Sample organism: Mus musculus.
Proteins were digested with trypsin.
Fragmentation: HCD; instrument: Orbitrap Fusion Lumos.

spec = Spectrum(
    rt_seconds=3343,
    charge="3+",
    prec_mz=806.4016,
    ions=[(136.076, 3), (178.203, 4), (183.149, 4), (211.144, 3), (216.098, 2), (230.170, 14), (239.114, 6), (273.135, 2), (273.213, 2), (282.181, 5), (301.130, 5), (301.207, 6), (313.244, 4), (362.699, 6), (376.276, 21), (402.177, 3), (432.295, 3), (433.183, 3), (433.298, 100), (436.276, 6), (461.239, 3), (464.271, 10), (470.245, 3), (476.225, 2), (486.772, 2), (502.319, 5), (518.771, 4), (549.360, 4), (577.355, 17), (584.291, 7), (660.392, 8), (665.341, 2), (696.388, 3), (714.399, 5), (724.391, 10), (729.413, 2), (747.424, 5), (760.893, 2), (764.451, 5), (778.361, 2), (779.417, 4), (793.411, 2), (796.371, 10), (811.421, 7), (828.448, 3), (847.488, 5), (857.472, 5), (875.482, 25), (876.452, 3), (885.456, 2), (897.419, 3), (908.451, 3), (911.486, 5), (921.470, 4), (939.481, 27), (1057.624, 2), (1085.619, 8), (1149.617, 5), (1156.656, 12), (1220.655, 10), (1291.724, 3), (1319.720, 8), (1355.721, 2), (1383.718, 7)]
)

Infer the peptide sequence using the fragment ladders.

The precursor ion (m/z 806.4016, charge 3+) has a neutral mass of 2416.183 Da.

y ions: C-terminus first, starting mass water plus a proton (19.018):
y1 376.276: +357.258 = K(+229.16)
y2 433.298: +57.022 = G
y3 584.291: +150.993 = C(+47.98)
y5 796.371: +212.080 = possibly D + P (order not shown)
y6 897.419: +101.048 = T
Remaining mass between the last y ion and MH+: 1519.77 = a gap of unknown composition

Reading from the N-terminal end, the b series starts at a proton (1.007):
b1 301.207: +300.200 = A with the terminal +229.16
b2 464.271: +163.064 = Y
b3 577.355: +113.084 = L/I
b4 724.391: +147.036 = M(+15.99)
b5 811.421: +87.030 = S
b6 939.481: +128.060 = Q
b8 1149.617: +210.136 = possibly L/I + P (order not shown)
b9 1220.655: +71.038 = A
b10 1383.718: +163.063 = Y

The complement of y 897.419 lies 137.06 from b 1383.718: H

So far the sequence reads (+229.16)-AYLM(+15.99)SQ{210.136}AYHT{212.080}C(+47.98)GK(+229.16), with masses in place of the unread parts. L stands for leucine or isoleucine, which have the same mass.

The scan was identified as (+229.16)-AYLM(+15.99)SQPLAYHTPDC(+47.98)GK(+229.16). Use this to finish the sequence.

The gap of 210.136 is PL, calculated 210.137.
The gap of 212.080 is PD, calculated 212.080.
The whole peptide comes to 2416.181 Da, against 2416.183 measured.

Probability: 90%
Peak identities: 376.276 is y1, 433.298 is y2, 584.291 is y3, 796.371 is y5, 897.419 is y6, 301.207 is b1, 464.271 is b2, 577.355 is b3, 724.391 is b4, 811.421 is b5, 939.481 is b6, 1149.617 is b8, 1220.655 is b9, 1383.718 is b10, 760.893 is b11²⁺, 778.361 is y5-H2O, 660.392 is b4-CH4SO, 747.424 is b5-CH4SO, 793.411 is b5-H2O, 875.482 is b6-CH4SO, 921.470 is b6-H2O, 1085.619 is b8-CH4SO, 1156.656 is b9-CH4SO, 1319.720 is b10-CH4SO, 908.451 is b14-H2O²⁺, 273.213 is a1, 436.276 is a2, 549.360 is a3, 911.486 is a6, 1355.721 is a10, 183.149 is int PL-CO, 211.144 is int PL, 216.098 is int SQ, 239.114 is int HT, 273.135 is int YH-CO, 282.181 is int PLA, 301.130 is int YH, 402.177 is int YHT, 136.076 is Y immonium, 230.170 is whole tag